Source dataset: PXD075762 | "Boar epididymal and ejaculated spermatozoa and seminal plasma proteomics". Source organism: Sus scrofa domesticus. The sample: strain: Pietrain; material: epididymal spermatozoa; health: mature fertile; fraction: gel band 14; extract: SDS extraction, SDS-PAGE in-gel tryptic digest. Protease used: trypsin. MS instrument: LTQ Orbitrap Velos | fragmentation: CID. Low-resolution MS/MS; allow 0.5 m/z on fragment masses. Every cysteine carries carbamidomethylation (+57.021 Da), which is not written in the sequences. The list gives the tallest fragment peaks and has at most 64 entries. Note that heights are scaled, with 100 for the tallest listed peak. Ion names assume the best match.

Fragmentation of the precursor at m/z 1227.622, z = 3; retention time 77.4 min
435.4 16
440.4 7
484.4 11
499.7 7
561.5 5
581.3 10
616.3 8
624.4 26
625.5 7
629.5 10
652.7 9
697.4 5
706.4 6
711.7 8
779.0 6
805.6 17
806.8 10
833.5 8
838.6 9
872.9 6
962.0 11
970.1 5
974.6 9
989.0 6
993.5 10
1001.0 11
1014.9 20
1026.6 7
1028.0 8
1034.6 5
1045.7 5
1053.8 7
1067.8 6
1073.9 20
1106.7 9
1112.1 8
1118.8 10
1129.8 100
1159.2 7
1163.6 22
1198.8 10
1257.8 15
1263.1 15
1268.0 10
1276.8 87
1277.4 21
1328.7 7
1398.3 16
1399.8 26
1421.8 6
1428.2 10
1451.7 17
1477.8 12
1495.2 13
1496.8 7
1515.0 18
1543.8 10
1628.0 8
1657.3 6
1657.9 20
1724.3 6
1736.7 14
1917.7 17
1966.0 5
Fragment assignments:
| m/z | ion |
|---|---|
| 435.4 | y_3 |
| 805.6 | y_7 |
| 1129.8 | y_10 |
| 1257.8 | y_11 |
| 1399.8 | y_13 |
| 1515.0 | y_14 |
| 1628.0 | y_15 |
| 1428.2 | y_26++ |
| 1034.6 | b_12 |
| 1657.9 | b_17 |
| 1276.8 | b_26++ |
| 1067.8 | y_20-H2O++ |
| 624.4 | b_8-H2O |
| 962.0 | b_20-H2O++ |
| 629.5 | y_11++ or y_5-H2O |
What it could be:
1) AAGGGQEAALHATCSM[Oxidation]QPSVLLDAAQPQVTGLVLFR (confidence 0.90)
Modified residues: oxidation on M16; Molecular formula: C158H258N46O51S2; Explained intensity: 44%; Cleavages seen: 10 of 35; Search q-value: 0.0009